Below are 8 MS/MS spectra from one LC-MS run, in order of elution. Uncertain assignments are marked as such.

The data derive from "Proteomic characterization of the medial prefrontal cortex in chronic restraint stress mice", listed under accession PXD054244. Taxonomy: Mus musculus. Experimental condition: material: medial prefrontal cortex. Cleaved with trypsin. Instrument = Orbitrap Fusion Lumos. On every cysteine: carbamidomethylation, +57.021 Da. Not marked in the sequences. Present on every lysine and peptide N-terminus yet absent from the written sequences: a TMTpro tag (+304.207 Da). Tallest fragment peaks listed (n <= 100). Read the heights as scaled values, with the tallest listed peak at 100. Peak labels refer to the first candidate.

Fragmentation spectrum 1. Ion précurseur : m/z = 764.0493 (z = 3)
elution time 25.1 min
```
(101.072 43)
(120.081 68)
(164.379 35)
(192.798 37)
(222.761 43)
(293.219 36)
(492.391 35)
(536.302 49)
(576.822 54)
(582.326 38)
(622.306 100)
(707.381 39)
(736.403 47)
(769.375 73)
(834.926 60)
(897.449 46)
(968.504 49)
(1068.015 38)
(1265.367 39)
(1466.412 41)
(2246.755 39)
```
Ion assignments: 834.926: y15^2, 622.306: b3, 769.375: b4, 101.072: immonium Q, 120.081: immonium F
Sequence: DSDFQACPPPTPTRPGSR
Confidence: 60%
Lower-ranked matches: none of these 40%

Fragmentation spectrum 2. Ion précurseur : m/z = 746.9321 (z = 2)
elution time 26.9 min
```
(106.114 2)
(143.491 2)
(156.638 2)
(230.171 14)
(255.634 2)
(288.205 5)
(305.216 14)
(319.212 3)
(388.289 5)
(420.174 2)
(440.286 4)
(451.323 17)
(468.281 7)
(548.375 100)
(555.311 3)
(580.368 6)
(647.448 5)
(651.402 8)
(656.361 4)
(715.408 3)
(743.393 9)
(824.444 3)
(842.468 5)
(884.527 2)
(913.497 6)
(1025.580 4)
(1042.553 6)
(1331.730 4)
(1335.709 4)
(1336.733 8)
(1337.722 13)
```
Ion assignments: 451.323: y1, 580.368: y2, 651.402: y3, 1025.580: y7, 468.281: b1, 555.311: b2, 656.361: b3, 743.393: b4, 842.468: b5, 913.497: b6, 1042.553: b7, 824.444: b5-18, 440.286: a1, 305.216: whole tag
Sequence: YSTSVAEK
Confidence: 99%
Lower-ranked matches: none close
Intensity explained: 35%
Cleavages seen: 7 of 7
Protein match: Rab11 family-interacting protein 2 (Rab11fip2, G3XA57)
Organism: Mus musculus

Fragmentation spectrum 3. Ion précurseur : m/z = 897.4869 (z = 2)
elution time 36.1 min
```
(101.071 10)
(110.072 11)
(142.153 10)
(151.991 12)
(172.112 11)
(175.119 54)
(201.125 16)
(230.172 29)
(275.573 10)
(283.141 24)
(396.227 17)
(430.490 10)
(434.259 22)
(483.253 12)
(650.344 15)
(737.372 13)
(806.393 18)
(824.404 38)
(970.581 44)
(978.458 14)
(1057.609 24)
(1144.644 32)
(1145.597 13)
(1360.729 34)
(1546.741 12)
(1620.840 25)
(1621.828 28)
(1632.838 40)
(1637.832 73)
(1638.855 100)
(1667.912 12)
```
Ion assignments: 175.119: y1, 970.581: y9, 1057.609: y10, 1144.644: y11, 1360.729: y13, 434.259: b1, 650.344: b3, 737.372: b4, 824.404: b5, 978.458: b7, 806.393: b5-18, 283.141: internal PGQ, 396.227: internal PGQL, 101.071: immonium Q
Sequence: ESESSPGQLSISLR
Confidence: 90%
Lower-ranked matches: none close
Intensity explained: 46%
Cleavages seen: 6 of 13
Protein match: Tyrosine-protein kinase ABL2 (Abl2, Q4JIM5)
Organism: Mus musculus

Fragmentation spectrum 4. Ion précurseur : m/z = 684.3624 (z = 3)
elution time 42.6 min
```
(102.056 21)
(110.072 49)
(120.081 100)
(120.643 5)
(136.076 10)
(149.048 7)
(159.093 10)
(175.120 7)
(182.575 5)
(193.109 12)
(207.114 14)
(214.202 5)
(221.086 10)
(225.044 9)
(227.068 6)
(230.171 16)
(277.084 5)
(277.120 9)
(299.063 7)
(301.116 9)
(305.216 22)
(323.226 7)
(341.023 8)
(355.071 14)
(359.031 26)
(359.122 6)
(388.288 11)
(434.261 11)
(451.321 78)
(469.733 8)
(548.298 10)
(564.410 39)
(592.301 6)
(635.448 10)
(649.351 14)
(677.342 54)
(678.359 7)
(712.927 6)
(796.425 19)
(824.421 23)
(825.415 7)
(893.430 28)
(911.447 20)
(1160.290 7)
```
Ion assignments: 451.321: y1, 564.410: y2, 635.448: y3, 434.261: b1, 548.298: b2, 677.342: b3, 824.421: b4, 911.447: b5, 893.430: b5-18, 649.351: a3, 796.425: a4, 678.359: p-18^3, 277.120: internal EF, 301.116: internal DNA, 359.122: internal EDN, 102.056: immonium E, 120.081: immonium F, 305.216: whole tag
Sequence: ENEFSFEDNAIK
Confidence: 99%
Lower-ranked matches: none close
Intensity explained: 63%
Cleavages seen: 8 of 11
Protein match: Chromodomain helicase DNA binding protein 3 (Chd3, B1AR17)
Organism: Mus musculus

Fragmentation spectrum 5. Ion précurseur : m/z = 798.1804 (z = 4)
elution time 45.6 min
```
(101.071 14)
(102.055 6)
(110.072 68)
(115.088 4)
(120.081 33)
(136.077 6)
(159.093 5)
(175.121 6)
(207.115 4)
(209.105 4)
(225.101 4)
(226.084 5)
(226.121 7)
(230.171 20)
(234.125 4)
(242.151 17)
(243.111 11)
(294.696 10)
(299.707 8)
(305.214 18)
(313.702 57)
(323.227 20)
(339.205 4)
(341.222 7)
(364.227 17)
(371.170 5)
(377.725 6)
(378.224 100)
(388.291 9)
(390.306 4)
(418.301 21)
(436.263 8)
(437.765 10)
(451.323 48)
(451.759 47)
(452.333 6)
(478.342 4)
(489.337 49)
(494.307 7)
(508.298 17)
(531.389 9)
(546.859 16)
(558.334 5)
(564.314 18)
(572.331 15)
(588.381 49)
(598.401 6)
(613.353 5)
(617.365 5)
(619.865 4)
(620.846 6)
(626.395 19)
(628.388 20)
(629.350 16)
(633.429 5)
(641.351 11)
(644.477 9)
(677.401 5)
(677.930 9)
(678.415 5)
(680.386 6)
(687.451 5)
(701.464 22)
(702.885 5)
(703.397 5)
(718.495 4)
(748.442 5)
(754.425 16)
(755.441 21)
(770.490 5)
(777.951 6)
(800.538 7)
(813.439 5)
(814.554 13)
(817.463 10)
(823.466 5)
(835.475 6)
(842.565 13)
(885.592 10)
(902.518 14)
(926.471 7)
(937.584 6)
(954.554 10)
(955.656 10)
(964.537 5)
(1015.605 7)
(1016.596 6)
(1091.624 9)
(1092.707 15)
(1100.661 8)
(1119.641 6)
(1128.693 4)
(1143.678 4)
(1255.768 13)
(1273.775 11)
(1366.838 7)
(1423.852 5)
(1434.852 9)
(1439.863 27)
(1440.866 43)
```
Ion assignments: 451.323: y1, 588.381: y2, 294.696: y2^2, 701.464: y3, 814.554: y4, 885.592: y5, 1255.768: y8, 628.388: y8^2, 777.951: y11^2, 418.301: b1, 489.337: b2, 626.395: b3, 313.702: b3^2, 755.441: b4, 378.224: b4^2, 902.518: b5, 451.759: b5^2, 1015.605: b6, 508.298: b6^2, 572.331: b7^2, 629.350: b8^2, 702.885: b9^2, 619.865: y8-17^2, 620.846: b8-17^2, 390.306: a1, 598.401: a3, 209.105: internal AH, 242.151: internal LQ, 243.111: internal QN, 371.170: internal NQQ, 101.071: immonium Q, 102.055: immonium E, 110.072: immonium H, 120.081: immonium F, 305.214: whole tag
Sequence: LAHEFLQNFCAGNQQNQALLHK
Confidence: 99%
Lower-ranked matches: none close
Intensity explained: 58%
Cleavages seen: 16 of 21
Protein match: Inositol 1,4,5-trisphosphate-gated calcium channel ITPR1 (Itpr1, P11881)
Organism: Mus musculus
Likely also present: MQLASFLEDPQYQDQHSLHTEVIR/4 at m/z 798.15, with 175.121: y1, 564.314: b2, 617.365: y5, 677.401: b3, 748.442: b4, 754.425: y6, 835.475: b5

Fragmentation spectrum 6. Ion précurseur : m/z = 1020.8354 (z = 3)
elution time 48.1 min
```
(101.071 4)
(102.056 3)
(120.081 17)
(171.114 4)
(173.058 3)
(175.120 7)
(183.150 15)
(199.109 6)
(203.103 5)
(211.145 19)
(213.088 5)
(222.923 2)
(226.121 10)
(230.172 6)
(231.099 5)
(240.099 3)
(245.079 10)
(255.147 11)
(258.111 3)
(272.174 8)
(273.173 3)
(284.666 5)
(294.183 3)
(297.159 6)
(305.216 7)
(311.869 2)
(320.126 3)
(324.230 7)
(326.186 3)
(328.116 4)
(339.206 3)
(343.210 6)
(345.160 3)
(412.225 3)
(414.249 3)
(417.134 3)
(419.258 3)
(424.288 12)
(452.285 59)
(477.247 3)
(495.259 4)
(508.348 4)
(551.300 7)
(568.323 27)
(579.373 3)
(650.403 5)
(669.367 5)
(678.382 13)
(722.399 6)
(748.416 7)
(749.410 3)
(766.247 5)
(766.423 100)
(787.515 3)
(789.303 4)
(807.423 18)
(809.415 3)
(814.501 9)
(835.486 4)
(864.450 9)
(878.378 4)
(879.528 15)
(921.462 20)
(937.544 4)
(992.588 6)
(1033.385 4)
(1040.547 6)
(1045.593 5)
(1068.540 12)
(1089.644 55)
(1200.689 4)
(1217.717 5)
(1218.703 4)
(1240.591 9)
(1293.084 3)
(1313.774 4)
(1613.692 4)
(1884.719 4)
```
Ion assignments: 175.120: y1, 272.174: y2, 343.210: y3, 414.249: y4, 568.323: y6, 284.666: y6^2, 669.367: y7, 766.423: y8, 992.588: y10, 1089.644: y11, 1217.717: y12, 452.285: b1, 678.382: b3, 807.423: b4, 864.450: b5, 921.462: b6, 1068.540: b7, 1240.591: b9, 1613.692: b12, 255.147: y2-17, 326.186: y3-17, 551.300: y6-17, 748.416: y8-18, 1200.689: y12-17, 424.288: a1, 1040.547: a7, 171.114: internal PT-28, 173.058: internal GD, 183.150: internal PL-28, 199.109: internal PT, 203.103: internal ET-28, 211.145: internal PL, 213.088: internal ET-18, 226.121: internal QP, 231.099: internal ET, 240.099: internal EQ-18, 245.079: internal DE, 258.111: internal EQ, 297.159: internal PGAA, 320.126: internal FGD, 324.230: internal PLL, 339.206: internal QPL, 495.259: internal PTPGAA, 101.071: immonium Q, 102.056: immonium E, 120.081: immonium F, 305.216: whole tag
Sequence: FPEEGGFGDEDETEQPLLPTPGAAPR
Confidence: 99%
Lower-ranked matches: none close
Intensity explained: 81%
Cleavages seen: 18 of 25
Protein match: SH3 and multiple ankyrin repeat domains protein 2 (Shank2, Q80Z38)
Organism: Mus musculus

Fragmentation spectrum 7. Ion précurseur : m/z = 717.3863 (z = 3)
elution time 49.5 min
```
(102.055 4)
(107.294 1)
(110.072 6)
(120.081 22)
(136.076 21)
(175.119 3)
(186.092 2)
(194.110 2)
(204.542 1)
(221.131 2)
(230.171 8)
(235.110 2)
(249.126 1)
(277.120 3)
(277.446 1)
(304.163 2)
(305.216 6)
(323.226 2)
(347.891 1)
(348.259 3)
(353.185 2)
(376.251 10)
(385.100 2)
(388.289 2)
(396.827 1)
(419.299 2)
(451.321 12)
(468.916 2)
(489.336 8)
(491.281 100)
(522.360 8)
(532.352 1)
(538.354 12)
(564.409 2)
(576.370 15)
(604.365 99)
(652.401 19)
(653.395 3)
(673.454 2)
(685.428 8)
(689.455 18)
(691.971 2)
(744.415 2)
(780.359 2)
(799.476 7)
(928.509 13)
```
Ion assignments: 451.321: y1, 538.354: y2, 685.428: y3, 376.251: b1, 489.336: b2, 652.401: b3, 799.476: b4, 928.509: b5, 348.259: a1, 102.055: immonium E, 120.081: immonium F, 136.076: immonium Y, 305.216: whole tag
Sequence: ALYFEYTDGTFSK
Confidence: 99%
Lower-ranked matches: none close
Intensity explained: 33%
Cleavages seen: 8 of 12
Protein match: Ceruloplasmin (Cp, Q61147)
Organism: Mus musculus

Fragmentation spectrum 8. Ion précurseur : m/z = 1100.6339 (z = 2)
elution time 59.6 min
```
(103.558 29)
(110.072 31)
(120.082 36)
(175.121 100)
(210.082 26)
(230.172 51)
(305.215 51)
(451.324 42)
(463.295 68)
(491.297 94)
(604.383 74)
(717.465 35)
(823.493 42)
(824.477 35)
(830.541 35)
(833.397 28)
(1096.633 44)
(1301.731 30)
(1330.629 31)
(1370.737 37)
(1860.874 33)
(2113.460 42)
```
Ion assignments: 175.121: y1, 1096.633: y10, 1370.737: y12, 491.297: b1, 604.383: b2, 717.465: b3, 830.541: b4, 463.295: a1, 305.215: whole tag
Sequence: WLLLCNPGLAEIIVER
Confidence: 90%
Lower-ranked matches: none close
Intensity explained: 54%
Cleavages seen: 6 of 15
Protein match: Glycogen phosphorylase, brain form (Pygb, Q8CI94)
Organism: Mus musculus